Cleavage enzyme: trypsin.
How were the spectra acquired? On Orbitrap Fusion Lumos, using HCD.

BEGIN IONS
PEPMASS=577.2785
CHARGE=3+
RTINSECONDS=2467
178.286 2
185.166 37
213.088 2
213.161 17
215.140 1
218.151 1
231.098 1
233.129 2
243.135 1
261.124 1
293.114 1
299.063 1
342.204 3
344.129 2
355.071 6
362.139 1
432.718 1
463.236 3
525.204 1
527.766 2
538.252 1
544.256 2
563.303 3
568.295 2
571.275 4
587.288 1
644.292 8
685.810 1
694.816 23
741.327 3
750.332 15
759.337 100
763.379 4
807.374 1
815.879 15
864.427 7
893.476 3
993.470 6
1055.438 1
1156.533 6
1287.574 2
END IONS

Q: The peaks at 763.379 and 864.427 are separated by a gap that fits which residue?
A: The spacing of 101.048 matches threonine (T), whose residue mass is 101.048.

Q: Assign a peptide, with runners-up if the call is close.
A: VIETMYETGKDMNAK [99%]

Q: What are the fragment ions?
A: a2 185.166; int. ET-18 213.088; b2 213.161; int. IE-28 215.140; y2 218.151; int. ET 231.098; int. IE 243.135; int. YE 293.114; b3 342.204; int. ETM-18 344.129; int. ETM 362.139; y8(2+) 432.718; y4 463.236; int. ETMY 525.204; y14(3+) 544.256; prec-18(3+) 571.275; y11(2+) 644.292; y12-18(2+) 685.810; y12(2+) 694.816; y13-18(2+) 750.332; y13(2+) 759.337; y7 763.379; y14(2+) 815.879; y8 864.427; y9 993.470; y10 1156.533; y11 1287.574